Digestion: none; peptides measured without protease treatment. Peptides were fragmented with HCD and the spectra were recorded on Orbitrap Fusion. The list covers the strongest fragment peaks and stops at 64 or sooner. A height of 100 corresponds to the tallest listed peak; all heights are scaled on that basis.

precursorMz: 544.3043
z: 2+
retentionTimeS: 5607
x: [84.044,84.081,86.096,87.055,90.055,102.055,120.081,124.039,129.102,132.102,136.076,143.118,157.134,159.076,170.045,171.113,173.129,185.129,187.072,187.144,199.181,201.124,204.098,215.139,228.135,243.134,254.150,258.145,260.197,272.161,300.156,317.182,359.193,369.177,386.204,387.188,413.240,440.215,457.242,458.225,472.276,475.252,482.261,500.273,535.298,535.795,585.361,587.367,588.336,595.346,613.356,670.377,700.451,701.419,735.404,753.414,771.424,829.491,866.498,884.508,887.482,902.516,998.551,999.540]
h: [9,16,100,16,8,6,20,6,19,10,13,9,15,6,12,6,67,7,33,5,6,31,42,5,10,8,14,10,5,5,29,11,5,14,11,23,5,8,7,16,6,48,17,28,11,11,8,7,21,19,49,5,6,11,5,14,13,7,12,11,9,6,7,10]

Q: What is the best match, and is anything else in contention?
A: SLGELIGTLNA
Chance of being right: 0.99

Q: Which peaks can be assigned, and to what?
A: 84.04: imm. E-18, 86.10: imm. L/I, 87.06: imm. N, 90.06: y1, 102.06: imm. E, 143.12: internal LG-28, 159.08: internal GT, 171.11: internal LG, 173.13: a2, 187.07: y2-17, 187.14: internal TL-28, 201.12: b2, 204.10: y2, 215.14: internal TL, 228.14: internal LN, 243.13: internal EL, 254.15: internal IGT-18, 258.15: b3, 272.16: internal IGT, 300.16: y3-17, 317.18: y3, 359.19: a4, 369.18: b4-18, 386.20: internal GTLN, 387.19: b4, 413.24: internal LGEL, 457.24: y5-18, 458.23: y5-17, 472.28: a5, 475.25: y5, 482.26: b5-18, 500.27: b5, 535.30: precursor-18^2, 535.80: precursor-17^2, 585.36: a6, 588.34: y6, 595.35: b6-18, 613.36: b6, 670.38: b7, 701.42: y7, 753.41: b8-18, 771.42: b8, 866.50: b9-18, 884.51: b9, 887.48: y9, 998.55: b10